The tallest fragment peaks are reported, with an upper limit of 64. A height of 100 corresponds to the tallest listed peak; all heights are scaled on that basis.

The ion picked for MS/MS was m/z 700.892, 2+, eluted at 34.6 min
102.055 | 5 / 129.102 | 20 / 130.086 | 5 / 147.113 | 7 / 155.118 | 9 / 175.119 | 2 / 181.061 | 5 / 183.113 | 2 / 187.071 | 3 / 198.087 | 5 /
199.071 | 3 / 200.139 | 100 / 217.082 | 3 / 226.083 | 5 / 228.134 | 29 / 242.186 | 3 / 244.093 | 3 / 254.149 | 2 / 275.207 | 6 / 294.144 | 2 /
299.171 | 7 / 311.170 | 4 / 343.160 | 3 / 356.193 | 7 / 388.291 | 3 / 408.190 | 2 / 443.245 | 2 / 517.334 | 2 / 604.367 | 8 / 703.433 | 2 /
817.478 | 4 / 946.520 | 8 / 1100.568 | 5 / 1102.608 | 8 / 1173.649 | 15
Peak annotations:
| m/z | ion |
|---|---|
| 102.06 | imm. E |
| 129.10 | y1-H2O |
| 130.09 | y1-NH3 |
| 147.11 | y1 |
| 199.07 | int. SE-H2O |
| 200.14 | a2 |
| 217.08 | int. SE |
| 226.08 | int. EN-H2O |
| 228.13 | b2 |
| 242.19 | int. LK |
| 244.09 | int. EN |
| 275.21 | y2 |
| 299.17 | b3 |
| 343.16 | int. VEN |
| 356.19 | b4 |
| 388.29 | y3 |
| 517.33 | y4 |
| 604.37 | y5 |
| 703.43 | y6 |
| 817.48 | y7 |
| 946.52 | y8 |
| 1102.61 | y10 |
| 1173.65 | y11 |
Likeliest peptide: (cam)-GLAGVENVSELKK
Reliability: 70%

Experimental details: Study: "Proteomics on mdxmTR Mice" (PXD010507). Species: Mus musculus. The sample: strain: mdxmTR; material: skeletal muscle. Proteolysis: trypsin. MS instrument: Q Exactive.